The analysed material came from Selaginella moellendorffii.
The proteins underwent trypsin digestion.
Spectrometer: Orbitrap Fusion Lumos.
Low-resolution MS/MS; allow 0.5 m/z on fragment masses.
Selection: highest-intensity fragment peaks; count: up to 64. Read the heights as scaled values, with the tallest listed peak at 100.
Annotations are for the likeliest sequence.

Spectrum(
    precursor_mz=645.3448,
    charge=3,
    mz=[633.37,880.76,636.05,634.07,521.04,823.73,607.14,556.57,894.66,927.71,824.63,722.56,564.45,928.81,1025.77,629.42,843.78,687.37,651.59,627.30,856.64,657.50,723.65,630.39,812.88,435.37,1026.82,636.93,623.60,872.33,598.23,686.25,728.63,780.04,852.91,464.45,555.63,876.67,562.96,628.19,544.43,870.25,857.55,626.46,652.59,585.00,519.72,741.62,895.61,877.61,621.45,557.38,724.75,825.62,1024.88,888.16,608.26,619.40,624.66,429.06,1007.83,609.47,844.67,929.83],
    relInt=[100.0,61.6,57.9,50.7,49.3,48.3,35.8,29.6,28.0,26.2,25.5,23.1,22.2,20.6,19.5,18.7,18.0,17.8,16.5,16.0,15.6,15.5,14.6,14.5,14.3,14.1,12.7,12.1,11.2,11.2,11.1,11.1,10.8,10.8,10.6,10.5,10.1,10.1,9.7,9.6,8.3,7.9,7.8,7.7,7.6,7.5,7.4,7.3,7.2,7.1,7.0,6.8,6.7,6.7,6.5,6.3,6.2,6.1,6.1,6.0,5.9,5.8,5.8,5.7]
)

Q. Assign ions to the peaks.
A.
- 435.37: y3
- 564.45: y4
- 651.59: y5
- 722.56: y6
- 823.73: y7
- 894.66: y8
- 1007.83: y9
- 852.91: y17++
- 544.43: b5
- 657.50: b6
- 728.63: b7
- 856.64: b9
- 429.06: b9++
- 927.71: b10
- 464.45: b10++
- 521.04: b11++
- 556.57: b12++
- 607.14: b13++
- 686.25: b15++
- 880.76: b18++
- 876.67: y8-H2O
- 598.23: b13-H2O++
- 741.62: b16-H2O++
- 652.59: y5 iso1
- 824.63: y7 iso1
- 857.55: b9 iso1
- 895.61: y8 iso1

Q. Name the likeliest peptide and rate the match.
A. MVQNAIAGAAIATASEFLR (0.99)

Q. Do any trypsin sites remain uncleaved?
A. Missed sites: 0.

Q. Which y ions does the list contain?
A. y3, y4, y5, y6, y7, y8, y9 and y17.

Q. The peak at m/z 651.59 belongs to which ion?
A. m/z 651.59 is identified as y5, representing the last 5 residues (SEFLR), charge 1+.